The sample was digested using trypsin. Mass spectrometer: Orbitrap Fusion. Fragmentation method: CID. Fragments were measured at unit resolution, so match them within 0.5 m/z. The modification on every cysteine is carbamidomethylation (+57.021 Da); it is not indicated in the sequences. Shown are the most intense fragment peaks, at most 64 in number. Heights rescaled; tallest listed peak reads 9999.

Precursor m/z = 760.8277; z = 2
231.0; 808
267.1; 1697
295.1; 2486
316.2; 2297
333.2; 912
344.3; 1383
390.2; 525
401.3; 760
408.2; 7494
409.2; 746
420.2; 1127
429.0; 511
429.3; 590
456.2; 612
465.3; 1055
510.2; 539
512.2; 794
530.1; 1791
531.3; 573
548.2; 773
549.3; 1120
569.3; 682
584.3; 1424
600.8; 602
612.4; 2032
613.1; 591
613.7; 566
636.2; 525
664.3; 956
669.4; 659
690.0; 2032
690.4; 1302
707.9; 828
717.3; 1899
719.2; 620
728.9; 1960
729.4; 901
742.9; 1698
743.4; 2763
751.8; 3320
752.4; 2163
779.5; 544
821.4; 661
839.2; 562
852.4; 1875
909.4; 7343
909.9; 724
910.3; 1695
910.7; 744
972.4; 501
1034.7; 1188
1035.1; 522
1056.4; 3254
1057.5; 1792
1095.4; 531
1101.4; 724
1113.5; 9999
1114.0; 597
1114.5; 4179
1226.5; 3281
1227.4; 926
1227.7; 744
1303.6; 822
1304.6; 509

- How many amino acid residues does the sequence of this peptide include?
  A total of 14 residues.

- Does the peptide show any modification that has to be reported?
  Yes, it has oxidation on M1.

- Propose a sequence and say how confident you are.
  M[Oxidation]FLGFGSTDESDAK (0.99)

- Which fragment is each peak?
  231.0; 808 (none)
267.1; 1697 (a2)
295.1; 2486 (b2)
316.2; 2297 (y3-NH3)
333.2; 912 (y3)
344.3; 1383 (none)
390.2; 525 (b3-H2O)
401.3; 760 (none)
408.2; 7494 (b3)
409.2; 746 (b3 M+1)
420.2; 1127 (y4)
429.0; 511 (none)
429.3; 590 (none)
456.2; 612 (none)
465.3; 1055 (b4)
510.2; 539 (none)
512.2; 794 (none)
530.1; 1791 (none)
531.3; 573 (none)
548.2; 773 (y11-H2O 2+)
549.3; 1120 (y5)
569.3; 682 (none)
584.3; 1424 (a5)
600.8; 602 (none)
612.4; 2032 (b5)
613.1; 591 (none)
613.7; 566 (none)
636.2; 525 (none)
664.3; 956 (y6)
669.4; 659 (b6)
690.0; 2032 (none)
690.4; 1302 (none)
707.9; 828 (none)
717.3; 1899 (none)
719.2; 620 (none)
728.9; 1960 (none)
729.4; 901 (none)
742.9; 1698 (none)
743.4; 2763 (none)
751.8; 3320 (prec-H2O 2+)
752.4; 2163 (none)
779.5; 544 (none)
821.4; 661 (none)
839.2; 562 (none)
852.4; 1875 (y8)
909.4; 7343 (y9)
909.9; 724 (none)
910.3; 1695 (none)
910.7; 744 (none)
972.4; 501 (b9)
1034.7; 1188 (none)
1035.1; 522 (none)
1056.4; 3254 (y10)
1057.5; 1792 (y10 M+1)
1095.4; 531 (y11-H2O)
1101.4; 724 (b10)
1113.5; 9999 (y11)
1114.0; 597 (none)
1114.5; 4179 (none)
1226.5; 3281 (y12)
1227.4; 926 (y12 M+1)
1227.7; 744 (none)
1303.6; 822 (b12)
1304.6; 509 (b12 M+1)

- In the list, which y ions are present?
  y3, y4, y5, y6, y8, y9, y10, y11 and y12.

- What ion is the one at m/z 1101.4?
  Ion: b10. m/z: 1101.4. Corresponds to the first 10 residues (MFLGFGSTDE), charge 1+.

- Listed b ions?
  b2, b3, b4, b5, b6, b9, b10 and b12.

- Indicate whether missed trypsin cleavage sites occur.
  No missed cleavages.